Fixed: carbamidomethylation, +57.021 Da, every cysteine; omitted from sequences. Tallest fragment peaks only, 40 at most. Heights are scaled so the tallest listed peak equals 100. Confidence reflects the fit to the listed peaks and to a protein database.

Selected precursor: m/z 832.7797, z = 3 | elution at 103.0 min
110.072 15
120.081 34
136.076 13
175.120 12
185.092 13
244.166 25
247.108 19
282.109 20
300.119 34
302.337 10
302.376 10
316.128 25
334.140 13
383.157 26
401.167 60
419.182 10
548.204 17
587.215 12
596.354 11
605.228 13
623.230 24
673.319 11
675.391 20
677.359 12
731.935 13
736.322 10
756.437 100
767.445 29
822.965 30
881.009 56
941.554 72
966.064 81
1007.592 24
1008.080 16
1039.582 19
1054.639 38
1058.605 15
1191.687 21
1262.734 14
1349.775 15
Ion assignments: 175.120 y1; 756.437 y7; 941.554 y9; 1054.639 y10; 1191.687 y11; 596.354 y11++; 1262.734 y12; 1349.775 y13; 675.391 y13++; 731.935 y14++; 767.445 y15++; 881.009 y17++; 966.064 y19++; 1039.582 y20++; 419.182 b4; 623.230 b6; 736.322 b7; 822.965 y16-NH3++; 300.119 b3-H2O; 401.167 b4-H2O; 548.204 b5-H2O; 605.228 b6-H2O; 185.092 internal-PS; 110.072 H immonium
Candidate: (+27.99)-STTTM(+15.99)GLVQALSAHLGKPSIANVR
Match confidence: fairly high, 85%
Not ruled out: other [very low, 15%]
Chemical formula: C106H182N32O35S; Monoisotopic mass: 2495.3166 Da; Protein's organism: Saccharomyces cerevisiae

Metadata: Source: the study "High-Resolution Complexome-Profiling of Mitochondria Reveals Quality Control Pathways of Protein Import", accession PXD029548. Taxon: Saccharomyces cerevisiae. Conditions of this sample: material: isolated mitochondria; extract: digitonin-solubilised protein complexes, blue native gel slice; fraction: gel slice 113. Digestion: trypsin. The peptides were measured on Orbitrap Exploris 480.